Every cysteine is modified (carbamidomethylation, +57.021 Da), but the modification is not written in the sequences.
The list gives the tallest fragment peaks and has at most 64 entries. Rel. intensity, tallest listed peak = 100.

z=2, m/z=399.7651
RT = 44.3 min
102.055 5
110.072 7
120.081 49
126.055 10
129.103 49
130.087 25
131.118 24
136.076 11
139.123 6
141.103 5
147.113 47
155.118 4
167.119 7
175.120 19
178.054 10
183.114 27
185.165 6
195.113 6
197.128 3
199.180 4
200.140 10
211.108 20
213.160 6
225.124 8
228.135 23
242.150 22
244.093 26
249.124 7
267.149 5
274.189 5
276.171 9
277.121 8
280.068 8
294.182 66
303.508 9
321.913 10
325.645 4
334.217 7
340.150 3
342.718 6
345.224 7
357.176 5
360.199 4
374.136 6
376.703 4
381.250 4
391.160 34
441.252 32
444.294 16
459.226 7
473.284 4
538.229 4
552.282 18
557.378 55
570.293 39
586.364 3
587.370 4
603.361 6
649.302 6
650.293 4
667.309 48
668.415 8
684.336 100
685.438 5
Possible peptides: no peptide assigned
Measured neutral mass: 797.516 Da

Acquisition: The sample comes from Cohnella sp. Conditions of this sample: strain: 56 VKM B-36720; genome: JAZDQE000000000; material: culture supernatant (secretome); extract: in-gel tryptic digest. Protease for the digest: trypsin. Acquisition details: instrument Q Exactive HF, fragmentation HCD.